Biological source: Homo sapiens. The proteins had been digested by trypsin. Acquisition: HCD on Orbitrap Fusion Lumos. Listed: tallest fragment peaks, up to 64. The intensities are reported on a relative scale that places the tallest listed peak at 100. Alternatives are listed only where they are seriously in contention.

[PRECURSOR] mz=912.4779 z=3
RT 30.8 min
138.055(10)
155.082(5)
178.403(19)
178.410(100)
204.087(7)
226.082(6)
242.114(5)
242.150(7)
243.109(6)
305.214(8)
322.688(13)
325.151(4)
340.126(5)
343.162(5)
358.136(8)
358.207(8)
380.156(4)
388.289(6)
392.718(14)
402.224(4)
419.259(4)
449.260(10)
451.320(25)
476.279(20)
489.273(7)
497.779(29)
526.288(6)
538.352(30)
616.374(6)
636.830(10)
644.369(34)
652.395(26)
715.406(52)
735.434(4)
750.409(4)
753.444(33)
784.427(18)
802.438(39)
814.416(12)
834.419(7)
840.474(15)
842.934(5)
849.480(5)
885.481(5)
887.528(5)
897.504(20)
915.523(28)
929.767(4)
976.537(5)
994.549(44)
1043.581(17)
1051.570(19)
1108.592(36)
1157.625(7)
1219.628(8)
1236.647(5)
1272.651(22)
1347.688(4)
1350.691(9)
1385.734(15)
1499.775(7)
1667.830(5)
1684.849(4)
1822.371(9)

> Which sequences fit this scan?
[+304.2071]-GGGPAASLQNDLNQGGPGSTNSK[+304.2071], 99%

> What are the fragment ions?
ion	m/z
GP internal	155.08
PGS internal	242.11
LQ internal	242.15
QN internal	243.11
tag ion	305.21
NDL internal	343.16
QND internal	358.14
b2	419.26
y1	451.32
b3	476.28
y7^2+	497.78
y8^2+	526.29
y2	538.35
a5	616.37
b5	644.37
y3	652.40
b6	715.41
y4-H2O	735.43
y4	753.44
b7-H2O	784.43
b7	802.44
y5	840.47
a8	887.53
y6	897.50
b8	915.52
y7-H2O	976.54
y7	994.55
b9	1043.58
y8	1051.57
y9	1108.59
b10	1157.63
y10-NH3	1219.63
y10	1236.65
b11	1272.65
y11	1350.69
b12	1385.73
b13	1499.78
b15-NH3	1667.83
b15	1684.85

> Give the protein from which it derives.
Abscission/NoCut checkpoint regulator (ZFYVE19, Q96K21), residues 272 to 294.